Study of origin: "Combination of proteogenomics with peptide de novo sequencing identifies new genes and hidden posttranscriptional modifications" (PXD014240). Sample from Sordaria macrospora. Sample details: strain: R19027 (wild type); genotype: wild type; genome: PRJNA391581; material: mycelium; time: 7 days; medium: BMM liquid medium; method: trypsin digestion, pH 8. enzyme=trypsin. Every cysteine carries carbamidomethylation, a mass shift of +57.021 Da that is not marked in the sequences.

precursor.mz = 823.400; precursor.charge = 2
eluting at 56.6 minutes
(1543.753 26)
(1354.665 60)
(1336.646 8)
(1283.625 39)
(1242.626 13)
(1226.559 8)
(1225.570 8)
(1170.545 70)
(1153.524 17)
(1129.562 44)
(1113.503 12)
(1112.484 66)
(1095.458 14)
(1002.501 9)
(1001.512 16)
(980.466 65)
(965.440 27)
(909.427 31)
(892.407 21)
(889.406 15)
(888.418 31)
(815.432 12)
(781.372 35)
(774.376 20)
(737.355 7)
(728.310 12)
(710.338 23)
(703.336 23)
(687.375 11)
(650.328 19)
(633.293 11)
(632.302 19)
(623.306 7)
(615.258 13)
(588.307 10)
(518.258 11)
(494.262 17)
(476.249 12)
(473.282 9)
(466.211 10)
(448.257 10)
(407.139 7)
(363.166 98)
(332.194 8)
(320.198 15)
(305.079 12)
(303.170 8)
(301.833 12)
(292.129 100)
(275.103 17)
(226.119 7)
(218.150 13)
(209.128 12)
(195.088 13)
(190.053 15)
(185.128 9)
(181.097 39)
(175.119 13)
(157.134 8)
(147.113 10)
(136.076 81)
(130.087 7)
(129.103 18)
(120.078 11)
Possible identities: {"YQALW[Trp->Kynurenin]AQASEFEAK": "90%"}
Chemical formula: C75H108N18O24
Share of listed intensity explained: 56%
Bond coverage: 11 of 13
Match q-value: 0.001
Species: Sordaria macrospora
Marked peaks:
imm F 120.08
y1-H2O 129.10
y1-NH3 130.09
imm Y 136.08
y1 147.11
internal AL-CO 157.13
internal AL 185.13
y2 218.15
b2-NH3 275.10
b2 292.13
b3 363.17
a4 448.26
b4 476.25
y4 494.26
y5 623.31
y6 710.34
b6 737.36
y7 781.37
y8-NH3 892.41
y8 909.43
y9 980.47
y10-NH3 1153.52
y10 1170.55
y11 1283.63
y12-H2O 1336.65
y12 1354.67